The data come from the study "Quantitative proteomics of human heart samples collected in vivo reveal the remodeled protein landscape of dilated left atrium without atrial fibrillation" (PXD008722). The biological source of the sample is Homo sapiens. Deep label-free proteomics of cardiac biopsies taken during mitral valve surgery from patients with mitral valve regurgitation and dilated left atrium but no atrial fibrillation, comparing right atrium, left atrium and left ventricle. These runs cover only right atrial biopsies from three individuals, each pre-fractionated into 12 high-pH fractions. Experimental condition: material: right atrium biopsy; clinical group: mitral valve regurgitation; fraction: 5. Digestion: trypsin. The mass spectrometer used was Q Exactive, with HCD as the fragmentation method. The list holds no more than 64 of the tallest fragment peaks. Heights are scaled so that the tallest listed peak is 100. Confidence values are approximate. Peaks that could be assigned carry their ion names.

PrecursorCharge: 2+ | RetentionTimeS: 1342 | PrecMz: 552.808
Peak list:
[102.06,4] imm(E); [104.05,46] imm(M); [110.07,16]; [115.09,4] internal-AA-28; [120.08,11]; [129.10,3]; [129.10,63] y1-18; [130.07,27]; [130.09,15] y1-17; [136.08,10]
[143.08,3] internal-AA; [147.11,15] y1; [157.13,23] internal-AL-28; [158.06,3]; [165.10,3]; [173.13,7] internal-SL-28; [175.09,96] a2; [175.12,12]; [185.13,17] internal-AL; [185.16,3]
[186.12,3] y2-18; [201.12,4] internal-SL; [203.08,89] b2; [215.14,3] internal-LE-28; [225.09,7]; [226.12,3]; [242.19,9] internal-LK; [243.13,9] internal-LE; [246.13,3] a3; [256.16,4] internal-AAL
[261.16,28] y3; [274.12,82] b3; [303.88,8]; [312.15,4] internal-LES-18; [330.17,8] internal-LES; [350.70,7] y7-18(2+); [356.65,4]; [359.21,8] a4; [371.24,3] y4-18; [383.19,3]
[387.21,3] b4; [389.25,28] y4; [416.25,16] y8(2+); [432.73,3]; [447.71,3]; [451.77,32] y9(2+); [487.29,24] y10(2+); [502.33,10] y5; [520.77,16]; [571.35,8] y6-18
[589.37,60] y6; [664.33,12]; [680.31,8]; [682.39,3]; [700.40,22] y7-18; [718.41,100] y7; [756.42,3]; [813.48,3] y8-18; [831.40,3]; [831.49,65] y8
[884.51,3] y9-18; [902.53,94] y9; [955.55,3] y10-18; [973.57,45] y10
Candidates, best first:
1. MAALESLKGGK [99%]
Bonds covered: 9 of 10 | From protein: Myomesin-1 (MYOM1, P52179) | Protein's organism: Homo sapiens | Observed mass: 1103.601 Da | Order not fixed by the main ion series: none